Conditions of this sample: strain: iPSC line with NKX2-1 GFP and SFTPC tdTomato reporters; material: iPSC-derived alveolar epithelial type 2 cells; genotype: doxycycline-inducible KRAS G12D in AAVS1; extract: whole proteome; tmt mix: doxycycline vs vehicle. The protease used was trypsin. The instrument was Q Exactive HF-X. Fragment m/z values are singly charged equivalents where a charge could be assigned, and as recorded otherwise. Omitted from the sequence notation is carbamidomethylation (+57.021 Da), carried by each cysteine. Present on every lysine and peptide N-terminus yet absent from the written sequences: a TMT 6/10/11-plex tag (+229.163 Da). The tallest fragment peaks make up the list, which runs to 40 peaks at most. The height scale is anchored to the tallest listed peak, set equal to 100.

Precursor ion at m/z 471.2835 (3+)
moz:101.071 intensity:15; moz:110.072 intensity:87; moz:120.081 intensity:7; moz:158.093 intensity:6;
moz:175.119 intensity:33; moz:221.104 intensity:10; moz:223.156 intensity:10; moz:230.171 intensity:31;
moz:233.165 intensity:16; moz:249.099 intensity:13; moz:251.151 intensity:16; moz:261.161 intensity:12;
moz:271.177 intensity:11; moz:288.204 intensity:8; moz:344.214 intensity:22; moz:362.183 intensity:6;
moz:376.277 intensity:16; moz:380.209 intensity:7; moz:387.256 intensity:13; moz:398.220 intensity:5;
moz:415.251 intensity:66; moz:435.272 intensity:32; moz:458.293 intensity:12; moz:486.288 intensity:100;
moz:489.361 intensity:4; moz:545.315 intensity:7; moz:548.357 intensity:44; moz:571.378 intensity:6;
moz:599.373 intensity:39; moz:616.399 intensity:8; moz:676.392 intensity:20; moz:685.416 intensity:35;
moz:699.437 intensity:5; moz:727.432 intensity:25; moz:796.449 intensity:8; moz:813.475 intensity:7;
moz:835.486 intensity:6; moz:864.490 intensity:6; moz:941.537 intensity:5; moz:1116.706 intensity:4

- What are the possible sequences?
  - NAALQHLFIR 99%

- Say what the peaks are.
  101.071 = imm. Q, 110.072 = imm. H, 120.081 = imm. F, 158.093 = y1-NH3, 175.119 = y1, 223.156 = internal HL-CO, 230.171 = whole tag, 233.165 = internal LF-CO, 251.151 = internal HL, 261.161 = internal LF, 271.177 = y2-NH3, 288.204 = y2, 344.214 = b1, 387.256 = a2, 398.220 = b2-NH3, 415.251 = b2, 435.272 = y3, 458.293 = a3, 486.288 = b3, 548.357 = y4, 571.378 = a4, 599.373 = b4, 685.416 = y5, 699.437 = a5, 727.432 = b5, 796.449 = y6-NH3, 813.475 = y6, 864.490 = b6